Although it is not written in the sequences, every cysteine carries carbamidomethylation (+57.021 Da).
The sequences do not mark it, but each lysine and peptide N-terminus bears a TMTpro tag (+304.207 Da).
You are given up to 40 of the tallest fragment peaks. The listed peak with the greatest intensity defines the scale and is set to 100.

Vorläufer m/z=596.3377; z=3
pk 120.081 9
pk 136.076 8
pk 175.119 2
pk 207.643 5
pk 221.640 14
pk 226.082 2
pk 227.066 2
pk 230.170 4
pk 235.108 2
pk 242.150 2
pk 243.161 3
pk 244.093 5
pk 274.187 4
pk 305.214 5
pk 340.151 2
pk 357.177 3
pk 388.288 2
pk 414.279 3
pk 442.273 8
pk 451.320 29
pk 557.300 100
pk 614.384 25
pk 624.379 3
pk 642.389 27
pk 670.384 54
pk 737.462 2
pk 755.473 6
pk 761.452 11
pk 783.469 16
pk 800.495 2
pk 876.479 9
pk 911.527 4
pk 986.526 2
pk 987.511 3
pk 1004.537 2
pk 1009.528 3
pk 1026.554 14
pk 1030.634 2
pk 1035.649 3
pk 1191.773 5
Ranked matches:
#1 HDLLQDFYK (prob. 99%)
Chemical formula: C71[13C]14H129N15[15N]4O22
Calculated monoisotopic mass: 1785.9911 Da
Error: +0.1 ppm
Share of listed intensity explained: 89%
Source protein: Cullin-associated NEDD8-dissociated protein 1-like (LOC103051252, A0A9F5MQ10)
Residues: 366-374
Peak annotations:
120.081 immonium F
136.076 immonium Y
221.640 b1^2+
242.150 internal LQ
244.093 internal QD
305.214 whole tag
357.177 internal LQD
414.279 a1
442.273 b1
451.320 y1
557.300 b2
614.384 y2
642.389 a3
670.384 b3
755.473 a4
761.452 y3
783.469 b4
876.479 y4
911.527 b5
986.526 y5-H2O
987.511 y5-NH3
1004.537 y5
1009.528 b6-NH3
1026.554 b6

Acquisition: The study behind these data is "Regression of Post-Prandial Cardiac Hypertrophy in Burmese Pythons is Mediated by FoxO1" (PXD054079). Source organism: Python bivittatus. Conditions of this sample: material: heart ventricle tissue; mixed: pooled feeding timepoints (TMT multiplex). Proteolytic enzyme: trypsin. The spectra were recorded on Q Exactive HF-X. These are deconvoluted peaks, so an ion of higher charge, the precursor included, can appear at its 1+ m/z.